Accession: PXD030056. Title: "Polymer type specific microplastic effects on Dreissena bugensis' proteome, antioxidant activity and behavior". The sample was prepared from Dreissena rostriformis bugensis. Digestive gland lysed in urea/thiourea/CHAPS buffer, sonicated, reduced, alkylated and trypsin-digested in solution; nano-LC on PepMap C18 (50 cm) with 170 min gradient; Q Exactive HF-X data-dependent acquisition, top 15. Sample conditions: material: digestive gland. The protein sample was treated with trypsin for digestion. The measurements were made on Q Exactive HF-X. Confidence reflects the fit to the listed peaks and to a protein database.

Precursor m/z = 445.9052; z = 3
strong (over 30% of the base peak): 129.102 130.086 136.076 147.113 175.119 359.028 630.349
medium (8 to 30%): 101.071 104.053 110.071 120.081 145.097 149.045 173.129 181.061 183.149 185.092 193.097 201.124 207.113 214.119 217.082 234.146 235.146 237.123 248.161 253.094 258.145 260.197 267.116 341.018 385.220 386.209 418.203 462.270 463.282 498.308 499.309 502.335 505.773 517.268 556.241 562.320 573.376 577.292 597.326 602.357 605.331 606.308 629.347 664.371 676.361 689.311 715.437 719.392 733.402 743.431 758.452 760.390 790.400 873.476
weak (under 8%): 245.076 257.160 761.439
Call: DPLHDKLVNER
Confidence: 0.99
Chemical formula: C57H94N18O19 | Precursor mass error: -0.4 ppm | Matched intensity: 20% | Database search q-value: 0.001 | Order not fixed by the main ion series: D1-P2, N9-E10
Fragment annotation:
y1 +R 175.119
y3 +NE 418.203
y4 +V 517.268
y5 +L 630.349
y6 +K 758.452
y7 +D 873.476
y8++ +H 505.773
y9++ +L 562.320
a2 185.092
immonium H 110.071